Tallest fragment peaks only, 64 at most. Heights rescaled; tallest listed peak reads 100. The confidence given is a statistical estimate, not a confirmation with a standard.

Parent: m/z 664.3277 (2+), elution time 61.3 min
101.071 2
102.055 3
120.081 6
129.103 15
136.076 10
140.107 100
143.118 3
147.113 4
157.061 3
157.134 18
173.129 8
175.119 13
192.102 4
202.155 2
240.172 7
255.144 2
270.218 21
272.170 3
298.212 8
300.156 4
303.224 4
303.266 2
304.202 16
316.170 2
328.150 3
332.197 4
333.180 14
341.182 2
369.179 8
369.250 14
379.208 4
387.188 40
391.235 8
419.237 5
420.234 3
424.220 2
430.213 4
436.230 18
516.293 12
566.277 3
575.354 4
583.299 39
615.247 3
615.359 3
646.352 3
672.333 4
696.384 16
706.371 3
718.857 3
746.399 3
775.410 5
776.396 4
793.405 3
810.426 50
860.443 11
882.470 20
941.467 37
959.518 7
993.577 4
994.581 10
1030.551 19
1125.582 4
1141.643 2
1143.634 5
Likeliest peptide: SDK(prop)MNIFGGFR [90%]
Modifications: propionylation on K3; Molecular formula: C59H90N16O17S; Calculated monoisotopic mass: 1326.6391 Da; Share of listed intensity explained: 37%; Bonds covered: 8 of 10; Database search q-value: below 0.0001; Organism: Homo sapiens; Measured neutral mass: 1326.641 Da; Residues the ladder does not order: S1-D2, G9-F10
What each peak is: 175.119 = y_1; 379.208 = y_3; 436.230 = y_4; 583.299 = y_5; 696.384 = y_6; 810.426 = y_7; 941.467 = y_8; 1125.582 = y_9; 387.188 = b_3; 566.277 = y_5-NH3; 793.405 = y_7-NH3; 369.179 = b_3-H2O; 615.247 = b_5-NH3; 430.213 = int(K(prop)MN); 120.081 = imm F

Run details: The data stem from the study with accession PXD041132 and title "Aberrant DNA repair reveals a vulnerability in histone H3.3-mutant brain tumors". The biological source of the sample is Homo sapiens. Cleaved with trypsin. Run on Q Exactive HF, fragmented with HCD.